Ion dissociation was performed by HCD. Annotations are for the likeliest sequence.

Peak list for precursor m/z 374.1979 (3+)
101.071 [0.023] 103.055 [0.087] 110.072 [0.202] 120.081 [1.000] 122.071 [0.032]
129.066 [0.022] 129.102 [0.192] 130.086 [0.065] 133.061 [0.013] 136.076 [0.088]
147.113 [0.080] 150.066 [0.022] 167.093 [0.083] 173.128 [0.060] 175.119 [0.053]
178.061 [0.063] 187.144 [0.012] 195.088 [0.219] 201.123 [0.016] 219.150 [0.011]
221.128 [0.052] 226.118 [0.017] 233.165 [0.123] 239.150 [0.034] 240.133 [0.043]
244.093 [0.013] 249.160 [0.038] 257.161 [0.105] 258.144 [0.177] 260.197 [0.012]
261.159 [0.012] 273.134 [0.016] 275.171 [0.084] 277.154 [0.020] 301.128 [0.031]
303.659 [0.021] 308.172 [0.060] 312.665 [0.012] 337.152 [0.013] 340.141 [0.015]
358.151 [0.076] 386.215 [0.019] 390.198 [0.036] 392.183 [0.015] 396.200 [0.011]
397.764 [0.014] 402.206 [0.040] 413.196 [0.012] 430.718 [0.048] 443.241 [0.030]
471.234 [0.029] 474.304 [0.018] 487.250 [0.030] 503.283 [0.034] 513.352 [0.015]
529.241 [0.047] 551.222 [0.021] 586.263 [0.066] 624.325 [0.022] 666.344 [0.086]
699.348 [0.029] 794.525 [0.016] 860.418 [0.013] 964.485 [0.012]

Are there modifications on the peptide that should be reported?
No, nothing to report.

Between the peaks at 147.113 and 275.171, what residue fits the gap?
The gap is 128.058, which matches glutamine (Q), residue mass 128.059.

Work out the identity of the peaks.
{"y1 +K": 147.113, "y2 +Q": 275.171, "y3 +D": 390.198, "y4 +L": 503.283, "y5 +Y": 666.344, "y6^2+ +H": 402.206, "y7 +G": 860.418, "y7^2+": 430.718, "b2 +FI": 261.159, "y1-18": 129.102, "y1-17": 130.086, "y2-18": 257.161, "y2-17": 258.144, "a2": 233.165, "GH-28 internal": 167.093, "GH internal": 195.088, "DQ internal": 244.093, "YL-28 internal": 249.160, "HY-28 internal": 273.134, "YL internal": 277.154, "HY internal": 301.128, "IGH internal": 308.172, "GHY internal": 358.151, "YLD internal": 392.183, "IGHY internal": 471.234, "HYLD internal": 529.241, "imm Q": 101.071, "imm H": 110.072, "imm F": 120.081, "imm Y": 136.076}

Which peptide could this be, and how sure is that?
1. FIGHYLDQK (0.99)

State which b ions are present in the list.
b2.

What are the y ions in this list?
y1, y2, y3, y4, y5, y6 and y7.